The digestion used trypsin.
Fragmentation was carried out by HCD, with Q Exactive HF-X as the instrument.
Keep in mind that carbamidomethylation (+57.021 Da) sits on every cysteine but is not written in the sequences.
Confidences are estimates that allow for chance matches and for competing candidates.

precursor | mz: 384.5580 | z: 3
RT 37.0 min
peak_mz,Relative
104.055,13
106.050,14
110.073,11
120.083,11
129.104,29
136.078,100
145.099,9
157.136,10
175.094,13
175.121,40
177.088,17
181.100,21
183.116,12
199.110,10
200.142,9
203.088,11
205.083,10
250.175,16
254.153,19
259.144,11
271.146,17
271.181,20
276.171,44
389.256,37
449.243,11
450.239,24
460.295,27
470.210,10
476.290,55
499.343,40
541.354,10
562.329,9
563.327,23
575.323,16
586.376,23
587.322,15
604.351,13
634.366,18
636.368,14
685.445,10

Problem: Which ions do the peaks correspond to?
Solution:
175.121  y1 +R
276.171  y2 +T
389.256  y3 +L
460.295  y4 +A
575.323  y5 +D
200.142  b2 +AK
259.144  y2-NH3
183.116  b2-NH3
136.078  imm Y

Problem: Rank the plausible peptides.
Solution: AKLTYDALTR
Posterior probability: 0.99

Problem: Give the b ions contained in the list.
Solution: b2.

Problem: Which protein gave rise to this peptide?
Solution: Formate--tetrahydrofolate ligase (fhs, A0A2X0RNJ5, Brochothrix thermosphacta), residues 39 to 48.

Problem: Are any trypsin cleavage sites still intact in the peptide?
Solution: 1 altogether: after K2.

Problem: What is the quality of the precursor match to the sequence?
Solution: The computed m/z is 384.5522; the error is therefore +15.2 ppm.